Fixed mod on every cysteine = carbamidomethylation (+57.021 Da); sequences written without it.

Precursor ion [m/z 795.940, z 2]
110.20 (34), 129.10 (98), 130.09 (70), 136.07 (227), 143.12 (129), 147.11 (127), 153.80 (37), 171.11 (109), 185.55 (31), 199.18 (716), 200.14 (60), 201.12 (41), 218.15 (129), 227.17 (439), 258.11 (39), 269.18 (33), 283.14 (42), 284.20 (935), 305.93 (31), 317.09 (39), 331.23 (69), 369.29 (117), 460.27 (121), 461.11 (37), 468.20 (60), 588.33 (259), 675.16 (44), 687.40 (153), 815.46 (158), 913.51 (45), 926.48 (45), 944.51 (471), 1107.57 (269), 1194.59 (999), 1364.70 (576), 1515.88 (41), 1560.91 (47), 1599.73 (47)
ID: LLGLSYEQVQELAK
Confidence in the match: 99%
Modifications: none
Molecular formula: C72H119N17O23
Share of listed intensity explained: 90%
Bonds covered: 12 of 13
Protein match: Flotillin (SAMN05444388_10855, A0A1M5R9L7)
Protein positions: 111-124
Organism: Flavobacterium johnsoniae
Fragment assignments: 147.11: y_1 +K, 218.15: y_2 +A, 331.23: y_3 +L, 460.27: y_4 +E, 588.33: y_5 +Q, 687.40: y_6 +V, 815.46: y_7 +Q, 944.51: y_8 +E, 1107.57: y_9 +Y, 1194.59: y_10 +S, 1364.70: y_12 +GL, 227.17: b_2 +LL, 284.20: b_3 +G, 129.10: y_1-H2O, 130.09: y_1-NH3, 200.14: y_2-H2O, 201.12: y_2-NH3, 926.48: y_8-H2O, 199.18: a_2, 143.12: internal LG-CO, 171.11: internal LG, 258.11: internal EQ, 136.07: immonium Y

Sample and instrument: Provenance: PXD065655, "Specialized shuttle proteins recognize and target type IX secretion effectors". The sample originates from Flavobacterium johnsoniae. Sample conditions: strain: CJ1827 (streptomycin-resistant derivative of ATCC 17061); material: cell lysate; medium: Casitone Yeast Extract (CYE); extract: anti-GFP co-immunoprecipitation after DSSO cross-linking. The proteins had been digested by trypsin. Instrument of acquisition: Q Exactive Plus. Fragment m/z values are singly charged equivalents where a charge could be assigned, and as recorded otherwise.